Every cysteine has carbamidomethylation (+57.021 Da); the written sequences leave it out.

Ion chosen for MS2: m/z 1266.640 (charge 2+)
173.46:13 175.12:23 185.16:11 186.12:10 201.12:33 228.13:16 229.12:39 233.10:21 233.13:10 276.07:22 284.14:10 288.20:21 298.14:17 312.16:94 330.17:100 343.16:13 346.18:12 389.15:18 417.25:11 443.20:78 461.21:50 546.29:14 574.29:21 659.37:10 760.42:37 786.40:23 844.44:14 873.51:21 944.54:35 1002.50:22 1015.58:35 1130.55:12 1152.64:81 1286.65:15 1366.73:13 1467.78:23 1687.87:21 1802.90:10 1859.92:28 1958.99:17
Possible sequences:
1) DITMIVGN[Deamidated]GYTVDHAAITLEELR - 99%
Chemical formula: C110H178N28O38S
Calculated monoisotopic mass: 2531.2578 Da
Explained intensity: 80%
Bonds covered: 19 of 22
From protein: L-erythro-3,5-diaminohexanoate dehydrogenase (kdd, Q8RHX3)
Species: Fusobacterium nucleatum
Residues whose order the peaks leave open: D1-I2, G9-Y10, V12-D13
Assignments:
mz,ion
175.12,y1
201.12,a2
229.12,b2
233.10,TM internal
288.20,y2
312.16,b3-H2O
330.17,b3
346.18,ITM internal
417.25,y3
443.20,b4-H2O
461.21,b4
546.29,y4
574.29,b5
659.37,y5
760.42,y6
844.44,y15^2
873.51,y7
944.54,y8
1015.58,y9
1152.64,y10
1366.73,y12
1467.78,y13
1687.87,y15
1802.90,y16
1859.92,y17
1958.99,y18

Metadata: Species: Fusobacterium nucleatum subsp. nucleatum ATCC 23726. Sample conditions: strain: ATCC 23726; material: cells; genome: NZ_CP028109.1. Proteins were cut into peptides with trypsin. For these measurements the instrument was Orbitrap Fusion and fragmentation was done by HCD.